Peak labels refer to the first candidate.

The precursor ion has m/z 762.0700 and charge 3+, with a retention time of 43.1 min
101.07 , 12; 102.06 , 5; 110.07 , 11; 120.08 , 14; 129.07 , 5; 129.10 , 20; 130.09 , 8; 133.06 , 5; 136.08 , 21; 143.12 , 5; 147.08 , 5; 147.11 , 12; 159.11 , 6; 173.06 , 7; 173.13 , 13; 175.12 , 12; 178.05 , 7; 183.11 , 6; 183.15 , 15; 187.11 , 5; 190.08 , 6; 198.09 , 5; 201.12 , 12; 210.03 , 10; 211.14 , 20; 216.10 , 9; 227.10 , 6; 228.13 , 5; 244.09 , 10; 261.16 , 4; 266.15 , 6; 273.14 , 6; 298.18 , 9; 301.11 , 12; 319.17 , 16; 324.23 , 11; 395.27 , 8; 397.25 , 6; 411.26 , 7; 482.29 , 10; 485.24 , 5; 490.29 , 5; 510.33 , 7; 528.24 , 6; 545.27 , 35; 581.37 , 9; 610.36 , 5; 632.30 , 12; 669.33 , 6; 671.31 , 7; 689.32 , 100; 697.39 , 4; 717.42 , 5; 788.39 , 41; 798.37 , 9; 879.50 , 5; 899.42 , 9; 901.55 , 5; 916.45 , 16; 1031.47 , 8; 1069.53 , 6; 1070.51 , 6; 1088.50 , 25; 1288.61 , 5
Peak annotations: [(175.12, "y(1)"), (319.17, "y(3)"), (545.27, "y(5)"), (273.14, "y(5)++"), (632.30, "y(6)"), (689.32, "y(7)"), (788.39, "y(8)"), (916.45, "y(9)"), (1031.47, "y(10)"), (1088.50, "y(11)"), (1288.61, "y(13)"), (187.11, "b(2)"), (397.25, "b(4)"), (510.33, "b(5)"), (581.37, "b(6)"), (216.10, "y(4)-NH3++"), (528.24, "y(5)-NH3"), (671.31, "y(7)-H2O"), (899.42, "y(9)-NH3"), (266.15, "b(3)-H2O"), (159.11, "a(2)"), (173.06, "GN(+0.98) internal"), (173.13, "SL-CO internal"), (183.11, "SL-H2O internal"), (183.15, "PL-CO internal"), (201.12, "SL internal"), (211.14, "PL internal"), (227.10, "PE internal"), (228.13, "QV internal"), (244.09, "N(+0.98)Q internal"), (298.18, "SPL internal"), (301.11, "GN(+0.98)Q internal"), (324.23, "PLL internal"), (395.27, "PLLA internal"), (411.26, "SPLL internal"), (610.36, "PLLASQ internal"), (101.07, "imm. Q"), (102.06, "imm. E")]
Call: VSPLLASQSLSIGN(+0.98)QVGSPESGR
Match probability: 85%
Modified residues: deamidation on N14; Molecular formula: C96H162N28O36; Calculated mass: 2283.1707 Da; Source protein: Acrosin-binding protein (ACRBP, Q8NEB7); Residues the ladder does not order: V1-S2, P3-L4, S7-L10, S11-I12, P19-E20, S21-G22

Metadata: Taxonomy: Homo sapiens. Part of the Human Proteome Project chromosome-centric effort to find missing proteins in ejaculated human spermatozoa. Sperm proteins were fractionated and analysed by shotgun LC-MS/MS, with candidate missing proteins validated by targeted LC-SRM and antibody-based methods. Sample conditions: material: ejaculated spermatozoa. Fragmentation technique: HCD.